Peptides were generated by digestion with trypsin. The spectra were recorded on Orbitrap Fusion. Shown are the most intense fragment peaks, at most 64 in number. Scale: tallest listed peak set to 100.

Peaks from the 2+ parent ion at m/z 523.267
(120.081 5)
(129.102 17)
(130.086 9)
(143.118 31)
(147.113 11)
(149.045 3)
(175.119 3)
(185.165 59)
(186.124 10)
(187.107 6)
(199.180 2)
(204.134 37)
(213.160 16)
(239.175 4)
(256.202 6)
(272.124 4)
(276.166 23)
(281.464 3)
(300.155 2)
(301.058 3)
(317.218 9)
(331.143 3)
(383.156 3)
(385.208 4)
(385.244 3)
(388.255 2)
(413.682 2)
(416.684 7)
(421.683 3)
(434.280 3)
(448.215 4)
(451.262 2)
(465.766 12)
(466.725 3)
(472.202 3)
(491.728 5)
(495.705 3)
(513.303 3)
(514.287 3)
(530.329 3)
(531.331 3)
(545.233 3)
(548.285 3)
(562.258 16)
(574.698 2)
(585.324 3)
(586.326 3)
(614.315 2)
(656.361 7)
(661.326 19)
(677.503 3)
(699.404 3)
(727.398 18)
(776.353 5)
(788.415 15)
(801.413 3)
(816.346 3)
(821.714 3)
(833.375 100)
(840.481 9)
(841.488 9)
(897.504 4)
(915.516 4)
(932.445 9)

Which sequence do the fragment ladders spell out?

The precursor has m/z 523.267 and charge 2+, which gives a neutral mass of 1044.519 Da.

Take water plus a proton (19.018) as the start and read the y series from the C-terminus:
y1 175.119: +156.101 = R
y2 276.166: +101.047 = T
y4 448.215: +172.049 = perhaps D + G (order unknown)
y5 562.258: +114.043 = N
y6 661.326: +99.068 = V
y7 776.353: +115.027 = D
y8 833.375: +57.022 = G
y9 932.445: +99.070 = V
Taking the last y ion from MH+ leaves 113.08 = L/I

The b ladder begins at 1.007 (a proton) and is read from the N-terminus:
b2 213.160: +212.153 = perhaps L/I + V (order unknown)
b4 385.208: +172.048 = perhaps D + G (order unknown)

Result: LVGDVN[gap 172.049]TR, incomplete where a mass is shown. Mass does not tell L from I, so L stands for either.

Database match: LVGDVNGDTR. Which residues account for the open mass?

The gap of 172.049 is GD, calculated 172.048.
Calculated mass 1044.520 Da; observed 1044.519 Da.

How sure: 99%
Fragment assignments: 175.119 (y1), 185.165 (a2), 213.160 (b2), 272.124 (int VGD), 276.166 (y2), 385.208 (b4), 448.215 (y4), 466.725 (y9²⁺), 545.233 (y5-NH3), 562.258 (y5), 661.326 (y6), 776.353 (y7), 816.346 (y8-NH3), 833.375 (y8), 932.445 (y9)